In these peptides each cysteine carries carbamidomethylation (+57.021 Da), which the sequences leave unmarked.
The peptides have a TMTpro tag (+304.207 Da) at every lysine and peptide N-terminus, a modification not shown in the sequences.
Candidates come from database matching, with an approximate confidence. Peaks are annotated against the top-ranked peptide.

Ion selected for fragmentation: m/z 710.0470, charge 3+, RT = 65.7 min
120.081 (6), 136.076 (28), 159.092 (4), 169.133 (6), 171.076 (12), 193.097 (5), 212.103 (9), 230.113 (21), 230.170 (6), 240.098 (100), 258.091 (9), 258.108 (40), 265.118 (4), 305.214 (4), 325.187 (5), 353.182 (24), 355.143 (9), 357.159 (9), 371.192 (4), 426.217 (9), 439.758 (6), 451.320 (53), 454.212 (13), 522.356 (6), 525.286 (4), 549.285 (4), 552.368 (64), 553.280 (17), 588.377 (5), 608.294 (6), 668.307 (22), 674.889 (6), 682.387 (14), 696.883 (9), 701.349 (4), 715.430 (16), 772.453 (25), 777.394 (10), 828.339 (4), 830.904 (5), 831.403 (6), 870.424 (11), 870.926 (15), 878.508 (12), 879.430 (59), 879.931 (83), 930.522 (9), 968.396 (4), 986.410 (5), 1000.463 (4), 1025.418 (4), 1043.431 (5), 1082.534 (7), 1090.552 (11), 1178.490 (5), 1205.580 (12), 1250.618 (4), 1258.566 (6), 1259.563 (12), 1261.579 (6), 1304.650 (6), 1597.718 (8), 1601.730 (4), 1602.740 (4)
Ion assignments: {"y(1)": 451.32, "y(2)": 522.36, "y(3)": 682.39, "y(5)": 878.51, "y(5)++": 439.76, "b(2)": 549.29, "b(4)": 777.39, "b(7)": 1082.53, "b(9)": 1250.62, "imm. F": 120.08, "tag ion": 305.21}
Leading candidate: EDIDFTGPAPVCAK
P(correct): 90%
Modified residues: only the fixed ones
Precursor error: +1.1 ppm
Bond coverage: 7 of 13
Organism: Mus musculus
Observed mass: 2127.119 Da
Order not fixed by the main ion series: E1-D2, I3-D4, F5-G7, P8-A9, P10-V11

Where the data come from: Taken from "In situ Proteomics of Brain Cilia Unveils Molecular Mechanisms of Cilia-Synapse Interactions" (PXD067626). The origin of the sample is Mus musculus. Proximity biotinylation with an Arl13b-TurboID knock-in mouse was used to map the proteome of primary cilia in brain and compare it with kidney cilia. Streptavidin-enriched biotinylated proteins from TurboID and control tissues were quantified by multiplexed TMTpro proteomics after high-pH fractionation. Experimental condition: extract: streptavidin-enriched biotinylated proteins; fraction: fraction 4. Enzymatic digestion was performed using trypsin. Peptides were fragmented with HCD.